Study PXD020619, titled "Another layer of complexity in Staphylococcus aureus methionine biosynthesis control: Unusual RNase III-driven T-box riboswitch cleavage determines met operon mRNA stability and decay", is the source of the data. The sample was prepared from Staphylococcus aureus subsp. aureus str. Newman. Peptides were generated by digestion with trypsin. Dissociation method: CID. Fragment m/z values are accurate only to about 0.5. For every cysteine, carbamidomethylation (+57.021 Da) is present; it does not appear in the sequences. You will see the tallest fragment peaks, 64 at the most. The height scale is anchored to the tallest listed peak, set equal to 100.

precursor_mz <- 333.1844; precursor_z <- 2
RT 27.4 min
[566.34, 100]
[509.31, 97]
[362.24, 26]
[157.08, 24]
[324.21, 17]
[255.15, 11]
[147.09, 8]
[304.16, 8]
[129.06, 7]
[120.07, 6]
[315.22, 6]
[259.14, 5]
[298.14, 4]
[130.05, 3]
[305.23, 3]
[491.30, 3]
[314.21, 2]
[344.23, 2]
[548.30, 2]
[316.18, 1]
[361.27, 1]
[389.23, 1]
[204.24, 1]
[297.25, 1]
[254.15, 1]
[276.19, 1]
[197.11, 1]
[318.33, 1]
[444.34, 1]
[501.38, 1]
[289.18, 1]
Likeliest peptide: VGFGTGK
Certainty: 99%
Modified residues: none | Molecular formula: C30H48N8O9 | Theoretical neutral mass: 664.3544 Da | Precursor mass error: -0.3 ppm | Matched intensity: 87% | Bond coverage: 5 of 6 | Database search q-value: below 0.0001 | Protein match: Small ribosomal subunit protein uS5 (rpsE, A6QJ75) | Residues whose order the peaks leave open: T5-G6
Labelled peaks: {"imm(F)": 120.07, "y1": 147.09, "b2": 157.08, "y5^2": 255.15, "b3": 304.16, "y3": 305.23, "precursor-H2O^2": 324.21, "b4": 361.27, "y4": 362.24, "y5": 509.31, "y6": 566.34}